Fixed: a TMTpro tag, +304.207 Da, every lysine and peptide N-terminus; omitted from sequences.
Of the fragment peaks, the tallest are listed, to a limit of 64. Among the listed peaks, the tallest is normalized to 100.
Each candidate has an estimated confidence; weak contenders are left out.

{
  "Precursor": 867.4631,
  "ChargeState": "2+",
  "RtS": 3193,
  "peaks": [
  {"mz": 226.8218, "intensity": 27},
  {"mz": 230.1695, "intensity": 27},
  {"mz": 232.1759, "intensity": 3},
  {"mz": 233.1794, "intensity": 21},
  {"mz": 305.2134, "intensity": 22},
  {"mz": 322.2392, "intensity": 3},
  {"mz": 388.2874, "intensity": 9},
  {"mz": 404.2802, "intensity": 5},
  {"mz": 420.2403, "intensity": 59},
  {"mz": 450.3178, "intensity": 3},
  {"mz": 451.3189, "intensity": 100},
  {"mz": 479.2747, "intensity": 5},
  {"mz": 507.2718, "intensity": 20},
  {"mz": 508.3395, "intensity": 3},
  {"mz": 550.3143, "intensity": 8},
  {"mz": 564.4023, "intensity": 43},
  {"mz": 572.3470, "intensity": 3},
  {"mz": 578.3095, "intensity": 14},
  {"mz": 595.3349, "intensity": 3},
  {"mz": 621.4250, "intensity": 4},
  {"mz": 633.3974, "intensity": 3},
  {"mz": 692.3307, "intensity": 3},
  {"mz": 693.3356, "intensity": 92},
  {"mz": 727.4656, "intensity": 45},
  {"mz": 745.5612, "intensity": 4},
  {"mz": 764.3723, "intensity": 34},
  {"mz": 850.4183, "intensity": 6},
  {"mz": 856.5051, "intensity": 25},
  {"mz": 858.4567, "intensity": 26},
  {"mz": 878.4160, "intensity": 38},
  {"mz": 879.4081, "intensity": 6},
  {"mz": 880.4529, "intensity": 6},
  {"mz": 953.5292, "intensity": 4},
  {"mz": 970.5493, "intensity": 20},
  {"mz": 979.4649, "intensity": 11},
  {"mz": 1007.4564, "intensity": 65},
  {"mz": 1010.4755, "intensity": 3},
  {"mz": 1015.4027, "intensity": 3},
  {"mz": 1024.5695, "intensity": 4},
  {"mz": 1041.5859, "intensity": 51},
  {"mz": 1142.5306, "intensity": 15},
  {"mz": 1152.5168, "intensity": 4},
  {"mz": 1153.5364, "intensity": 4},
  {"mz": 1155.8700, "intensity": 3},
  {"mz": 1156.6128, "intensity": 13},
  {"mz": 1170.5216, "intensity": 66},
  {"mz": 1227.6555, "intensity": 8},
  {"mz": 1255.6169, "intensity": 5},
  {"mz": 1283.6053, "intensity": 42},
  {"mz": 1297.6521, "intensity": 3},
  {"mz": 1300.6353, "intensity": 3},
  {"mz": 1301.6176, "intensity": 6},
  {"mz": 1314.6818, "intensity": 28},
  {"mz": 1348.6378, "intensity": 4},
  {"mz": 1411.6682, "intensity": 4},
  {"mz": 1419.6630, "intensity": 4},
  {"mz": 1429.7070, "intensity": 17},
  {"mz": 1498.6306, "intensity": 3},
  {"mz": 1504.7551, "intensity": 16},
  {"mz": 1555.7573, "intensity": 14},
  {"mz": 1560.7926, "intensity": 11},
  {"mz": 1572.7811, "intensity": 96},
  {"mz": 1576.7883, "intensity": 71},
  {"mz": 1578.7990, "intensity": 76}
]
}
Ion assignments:
451.3189	y1 +K
564.4023	y2 +L
727.4656	y3 +Y
856.5051	y4 +E
970.5493	y5 +N
1041.5859	y6 +A
1156.6128	y7 +D
1227.6555	y8 +A
1314.6818	y9 +S
420.2403	b1 +D
507.2718	b2 +S
578.3095	b3 +A
693.3356	b4 +D
764.3723	b5 +A
878.4160	b6 +N
1007.4564	b7 +E
1170.5216	b8 +Y
1283.6053	b9 +L
953.5292	y5-NH3
1024.5695	y6-NH3
1297.6521	y9-NH3
1152.5168	b8-H2O
479.2747	a2
550.3143	a3
850.4183	a6
979.4649	a7
1142.5306	a8
1255.6169	a9
858.4567	prec-H2O++
305.2134	whole tag
Possible identities:
  DSADANEYLK 99%
Elemental formula: C63[13C]14H122N14[15N]4O26 | Monoisotopic mass: 1732.9129 Da | Error: -0.7 ppm | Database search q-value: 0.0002 | Species: Bdellovibrio bacteriovorus

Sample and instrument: Species: Bdellovibrio bacteriovorus HD100. Experimental condition: strain: HD100 and K-12 MG1655; material: cell pellet; genotype: wild type; medium: Ca/HEPES buffer. The digest was prepared with trypsin. Tandem mass spectra were obtained on Orbitrap Fusion Lumos.